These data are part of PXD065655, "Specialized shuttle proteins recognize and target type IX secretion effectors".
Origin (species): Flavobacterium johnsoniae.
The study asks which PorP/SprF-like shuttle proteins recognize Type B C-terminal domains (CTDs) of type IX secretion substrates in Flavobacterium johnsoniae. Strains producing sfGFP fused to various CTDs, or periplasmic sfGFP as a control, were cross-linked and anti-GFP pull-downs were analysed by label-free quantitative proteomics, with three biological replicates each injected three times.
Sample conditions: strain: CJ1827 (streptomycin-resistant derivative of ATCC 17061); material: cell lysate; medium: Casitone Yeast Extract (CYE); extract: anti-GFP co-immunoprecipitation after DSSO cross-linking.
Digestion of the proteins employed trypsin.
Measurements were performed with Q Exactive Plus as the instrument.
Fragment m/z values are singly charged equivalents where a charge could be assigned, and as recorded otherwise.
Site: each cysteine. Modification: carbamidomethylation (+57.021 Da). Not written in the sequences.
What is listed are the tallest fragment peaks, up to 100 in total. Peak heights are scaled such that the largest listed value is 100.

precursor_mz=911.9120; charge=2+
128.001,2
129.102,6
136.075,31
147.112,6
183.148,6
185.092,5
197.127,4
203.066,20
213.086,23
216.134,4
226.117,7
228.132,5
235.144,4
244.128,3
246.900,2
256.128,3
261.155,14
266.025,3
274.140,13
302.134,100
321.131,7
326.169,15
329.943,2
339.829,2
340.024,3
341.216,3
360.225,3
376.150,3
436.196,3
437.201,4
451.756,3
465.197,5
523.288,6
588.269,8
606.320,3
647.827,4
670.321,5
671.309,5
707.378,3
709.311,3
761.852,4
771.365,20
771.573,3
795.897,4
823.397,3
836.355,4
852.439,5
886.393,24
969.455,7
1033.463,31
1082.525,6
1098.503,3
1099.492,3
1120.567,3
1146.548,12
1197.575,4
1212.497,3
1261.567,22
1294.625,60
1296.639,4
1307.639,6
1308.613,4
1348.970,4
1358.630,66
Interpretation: SDVYPDLFDTM[+15.9949]YVNK 99%
Formula: C82H119N17O28S
Calculated monoisotopic mass: 1821.8131 Da
Precursor mass error: -2.0 ppm
Explained intensity: 79%
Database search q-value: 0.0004
Assigned peaks: 129.10: y1-H2O; 136.08: immonium Y; 147.11: y1; 185.09: int PD-CO; 203.07: b2; 213.09: int PD; 244.13: y2-NH3; 261.16: y2; 274.14: a3; 302.13: b3; 326.17: int PDL; 360.23: y3; 376.15: int YPD; 437.20: a4; 465.20: b4; 523.29: y4; 588.27: int PDLFD; 606.32: y5-CH4SO; 670.32: y5; 671.31: y11-NH3^2+; 771.37: y6; 886.39: y7; 1033.46: y8; 1146.55: y9; 1197.58: y10-CH4SO; 1261.57: y10; 1294.63: y11-CH4SO; 1358.63: y11